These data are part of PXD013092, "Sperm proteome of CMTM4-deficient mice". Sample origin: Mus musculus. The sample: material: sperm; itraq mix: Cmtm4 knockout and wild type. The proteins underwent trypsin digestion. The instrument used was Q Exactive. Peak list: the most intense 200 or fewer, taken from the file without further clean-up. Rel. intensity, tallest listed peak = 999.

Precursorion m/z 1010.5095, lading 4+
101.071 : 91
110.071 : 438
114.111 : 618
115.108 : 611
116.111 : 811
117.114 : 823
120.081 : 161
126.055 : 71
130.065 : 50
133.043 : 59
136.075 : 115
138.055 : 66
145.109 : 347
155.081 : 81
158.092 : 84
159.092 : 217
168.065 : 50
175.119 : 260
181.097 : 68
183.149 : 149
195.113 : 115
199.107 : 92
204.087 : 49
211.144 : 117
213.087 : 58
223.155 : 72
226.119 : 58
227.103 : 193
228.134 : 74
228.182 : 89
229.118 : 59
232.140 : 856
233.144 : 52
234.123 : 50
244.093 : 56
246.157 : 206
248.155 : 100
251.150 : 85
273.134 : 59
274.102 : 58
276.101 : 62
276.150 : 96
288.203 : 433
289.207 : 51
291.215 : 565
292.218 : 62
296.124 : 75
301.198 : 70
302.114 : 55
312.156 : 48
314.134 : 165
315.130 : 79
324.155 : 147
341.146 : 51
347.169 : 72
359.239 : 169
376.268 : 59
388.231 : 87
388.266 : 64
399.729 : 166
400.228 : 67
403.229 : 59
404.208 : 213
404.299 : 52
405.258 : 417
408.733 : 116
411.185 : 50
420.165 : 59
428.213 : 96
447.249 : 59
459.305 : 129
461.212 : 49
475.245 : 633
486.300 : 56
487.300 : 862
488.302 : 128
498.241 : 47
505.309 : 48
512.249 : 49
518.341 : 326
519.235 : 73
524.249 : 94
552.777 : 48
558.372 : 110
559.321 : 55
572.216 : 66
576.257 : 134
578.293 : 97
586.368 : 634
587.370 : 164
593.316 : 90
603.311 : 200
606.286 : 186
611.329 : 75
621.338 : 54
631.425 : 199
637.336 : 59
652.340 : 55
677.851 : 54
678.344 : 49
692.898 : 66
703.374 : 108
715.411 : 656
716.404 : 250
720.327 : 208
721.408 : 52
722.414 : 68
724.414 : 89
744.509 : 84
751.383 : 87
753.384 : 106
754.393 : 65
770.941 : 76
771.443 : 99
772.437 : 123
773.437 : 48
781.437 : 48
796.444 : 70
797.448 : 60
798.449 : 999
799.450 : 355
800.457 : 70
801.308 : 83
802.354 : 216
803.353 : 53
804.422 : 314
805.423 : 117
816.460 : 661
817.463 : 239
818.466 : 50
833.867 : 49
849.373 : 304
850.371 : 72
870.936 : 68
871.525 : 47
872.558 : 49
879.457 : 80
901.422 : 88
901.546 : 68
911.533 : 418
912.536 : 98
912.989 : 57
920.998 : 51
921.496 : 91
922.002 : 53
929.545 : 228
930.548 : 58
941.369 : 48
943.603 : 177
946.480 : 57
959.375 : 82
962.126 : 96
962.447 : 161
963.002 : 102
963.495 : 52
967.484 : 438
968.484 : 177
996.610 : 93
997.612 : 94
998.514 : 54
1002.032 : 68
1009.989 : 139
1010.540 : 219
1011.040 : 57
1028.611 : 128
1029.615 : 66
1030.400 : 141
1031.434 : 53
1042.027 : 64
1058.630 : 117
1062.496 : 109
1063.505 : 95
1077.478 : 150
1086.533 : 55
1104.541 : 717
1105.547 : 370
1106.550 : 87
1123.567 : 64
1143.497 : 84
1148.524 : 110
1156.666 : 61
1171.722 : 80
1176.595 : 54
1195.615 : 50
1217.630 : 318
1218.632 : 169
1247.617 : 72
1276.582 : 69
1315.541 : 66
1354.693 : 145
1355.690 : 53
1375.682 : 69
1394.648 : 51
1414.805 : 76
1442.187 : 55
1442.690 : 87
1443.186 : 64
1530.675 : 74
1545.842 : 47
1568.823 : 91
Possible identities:
1. (itraq4)-TLQVETLVQPPESC(cam)TESAAIGDTLHIHYTGSLVDGR (0.99)
Elemental formula: C171[13C]3H280N47[15N]O60S
Intensity explained: 59%
Bonds covered: 24 of 35
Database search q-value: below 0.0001
Residues whose order the peaks leave open: P10-E16, A19-I20, G21-D22, T23-L24, G30-S31, L32-V33
Ion assignments: y1 +R 175.12 | y2 +G 232.14 | y3 +D 347.17 | y5 +LV 559.32 | y7 +GS 703.37 | y8 +T 804.42 | y9 +Y 967.48 | y10 +H 1104.54 | y10^2+ 552.78 | y11 +I 1217.63 | y12 +H 1354.69 | y12^2+ 677.85 | y14 +TL 1568.82 | y16^2+ +GD 870.94 | y18^2+ +AI 963.00 | y19^2+ +A 998.51 | y20^2+ +S 1042.03 | y27^2+ 1442.19 | b1 +(itraq4)-T 246.16 | b2 +L 359.24 | b3 +Q 487.30 | b4 +V 586.37 | b5 +E 715.41 | b6 +T 816.46 | b7 +L 929.55 | b8 +V 1028.61 | b9 +Q 1156.67 | y1-NH3 158.09 | y9-H2O^2+ 475.25 | y10-H2O 1086.53 | b6-H2O 798.45 | b7-H2O 911.53 | a3 459.31 | a4 558.37 | a7 901.55 | PP internal 195.11 | PE-CO internal 199.11 | LH-CO internal 223.16 | QP internal 226.12 | PE internal 227.10 | QV internal 228.13 | VE internal 229.12 | LH internal 251.15 | GDT internal 274.10 | PES-H2O internal 296.12 | PES internal 314.13 | PPE internal 324.16 | PPES internal 411.19 | imm(Q) 101.07 | imm(H) 110.07 | imm(C(cam)) 133.04 | imm(Y) 136.08 | tag ion 145.11 | tag reporter 114.11 | tag reporter 115.11 | tag reporter 116.11 | tag reporter 117.11 | y2 13C 233.14 | b3 13C 488.30 | b4 13C 587.37 | b6-H2O 13C 799.45 | b6-H2O 13C2 800.46 | y8 13C 805.42 | b6 13C 817.46 | b6 13C2 818.47 | b7-H2O 13C 912.54 | b7 13C 930.55 | y18^2+ 13C 963.50 | y9 13C 968.48 | b8 13C 1029.62 | y10 13C 1105.55 | y10 13C2 1106.55 | y11 13C 1218.63 | y12 13C 1355.69 | y27^2+ 13C 1442.69 | y27^2+ 13C2 1443.19